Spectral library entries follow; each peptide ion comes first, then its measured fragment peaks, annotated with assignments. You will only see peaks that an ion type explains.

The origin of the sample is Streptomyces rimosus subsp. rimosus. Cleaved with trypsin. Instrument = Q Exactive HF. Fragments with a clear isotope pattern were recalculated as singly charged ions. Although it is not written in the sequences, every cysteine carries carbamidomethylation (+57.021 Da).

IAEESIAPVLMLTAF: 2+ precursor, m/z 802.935
120.08 = 10000 [imm(F)]
157.13 = 3208 [a2]
166.09 = 5625 [y1]
185.13 = 7588 [b2]
237.12 = 4231 [y2]
268.17 = 2998 [int(APV)]
310.21 = 6196 [int(PVL)]
314.17 = 3438 [b3]
328.17 = 6377 [int(MLT-H2O)]
330.13 = 2759 [int(AEE)]
338.17 = 1761 [y3]
346.18 = 1359 [int(MLT)]
381.25 = 2065 [int(IAPV)]
441.25 = 5806 [int(PVLM)]
443.22 = 1864 [b4]
530.24 = 2668 [b5]
554.34 = 2322 [int(PVLML)]
625.32 = 1323 [b6-H2O]
643.33 = 2386 [b6]
696.36 = 3391 [b7-H2O]
714.37 = 5469 [b7]
811.42 = 2225 [b8]
892.48 = 3281 [b9-H2O]
910.49 = 7490 [b9]
1005.56 = 2893 [b10-H2O]
1023.57 = 5166 [b10]
1154.62 = 2103 [b11]
How sure: confident

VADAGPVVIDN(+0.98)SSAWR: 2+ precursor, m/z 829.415
143.12 = 2020 [a2]
171.11 = 2330 [b2]
175.12 = 4151 [y1]
254.15 = 1671 [int(GPV)]
258.11 = 1671 [int(ADA)]
286.14 = 5326 [b3]
606.30 = 7256 [y5]
610.32 = 1568 [b7]
721.33 = 6672 [y6]
836.35 = 6043 [y7]
949.44 = 10000 [y8]
1048.51 = 7501 [y9]
1244.64 = 8548 [y11]
1301.66 = 2876 [y12]
How sure: confident

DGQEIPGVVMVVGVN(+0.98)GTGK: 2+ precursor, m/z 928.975
129.10 = 338 [y1-H2O]
155.08 = 456 [int(PG)]
173.06 = 512 [b2]
186.09 = 612 [int(GQ)]
254.15 = 725 [int(PGV)]
258.11 = 1041 [int(QE)]
283.10 = 877 [b3-H2O]
301.11 = 2622 [b3]
315.13 = 411 [int(GQE)]
353.22 = 1019 [int(PGVV)]
362.21 = 645 [y4]
371.19 = 376 [int(QEI)]
402.16 = 618 [a4]
412.15 = 655 [b4-H2O]
413.13 = 710 [b4-NH3]
430.16 = 5562 [b4]
477.23 = 1292 [y5]
484.26 = 1265 [int(PGVVM)]
515.25 = 651 [a5]
526.21 = 359 [b5-NH3]
543.24 = 564 [b5]
583.33 = 1777 [int(PGVVMV)]
633.32 = 2551 [y7]
732.39 = 1809 [y8]
831.46 = 623 [y9]
962.50 = 1331 [y10]
1061.57 = 1052 [y11]
1296.70 = 553 [y14-H2O]
1314.71 = 10000 [y14]
How sure: confident

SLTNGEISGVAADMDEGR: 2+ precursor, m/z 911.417
172.07 = 315 [int(NG)]
173.13 = 1340 [a2]
175.12 = 999 [y1]
201.12 = 1064 [b2]
216.10 = 476 [int(TN)]
232.14 = 795 [y2]
273.12 = 400 [int(TNG)]
284.16 = 359 [b3-H2O]
301.12 = 603 [int(NGE)]
302.17 = 360 [b3]
361.18 = 1534 [y3]
402.16 = 619 [int(TNGE)]
414.20 = 247 [int(NGEI)]
455.23 = 251 [b5-H2O]
473.24 = 290 [b5]
476.21 = 341 [y4]
584.27 = 598 [b6-H2O]
585.25 = 792 [b6-NH3]
602.28 = 581 [b6]
607.25 = 2102 [y5]
722.28 = 877 [y6]
793.31 = 1338 [y7]
864.36 = 4441 [y8]
963.42 = 898 [y9]
1020.44 = 3286 [y10]
1089.46 = 593 [y11-H2O]
1107.48 = 10000 [y11]
1220.56 = 3984 [y12]
1349.60 = 659 [y13]
1406.63 = 1677 [y14]
1520.67 = 581 [y15]
1590.69 = 3281 [b16]
1621.71 = 383 [y16]
How sure: confident